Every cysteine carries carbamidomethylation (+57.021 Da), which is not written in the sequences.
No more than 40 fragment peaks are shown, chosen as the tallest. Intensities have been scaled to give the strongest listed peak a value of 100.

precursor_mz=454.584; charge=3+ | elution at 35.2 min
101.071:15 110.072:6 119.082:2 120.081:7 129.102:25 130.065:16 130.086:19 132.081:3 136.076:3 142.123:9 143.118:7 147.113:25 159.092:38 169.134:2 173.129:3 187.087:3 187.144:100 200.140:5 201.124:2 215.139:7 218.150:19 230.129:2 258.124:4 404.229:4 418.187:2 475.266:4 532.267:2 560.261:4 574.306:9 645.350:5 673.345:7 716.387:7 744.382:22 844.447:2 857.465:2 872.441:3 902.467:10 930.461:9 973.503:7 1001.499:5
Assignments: y1 (147.113), y2 (218.150), y3 (404.229), y4 (475.266), y10 2+ (574.306), b2 (215.139), y1-H2O (129.102), y1-NH3 (130.086), y2-H2O (200.140), y2-NH3 (201.124), a2 (187.144), int. AW-CO (230.129), int. AW (258.124), int. TCR (418.187), imm W (159.092)
Top candidate: TITCRAAIAWAK
Conf.: weak, 45%
Next best: TLTCRAAIAWAK [weak, 45%]
Precursor neutral mass: 1360.730 Da

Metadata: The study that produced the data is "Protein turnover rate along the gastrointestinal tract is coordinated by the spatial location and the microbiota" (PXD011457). The sample analysed here came from Mus musculus. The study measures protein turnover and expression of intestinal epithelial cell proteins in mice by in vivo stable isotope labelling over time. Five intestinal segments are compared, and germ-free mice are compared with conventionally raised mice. The sample: fraction: SAX fraction pH 3. enzyme=trypsin. The peptide ions were fragmented by HCD.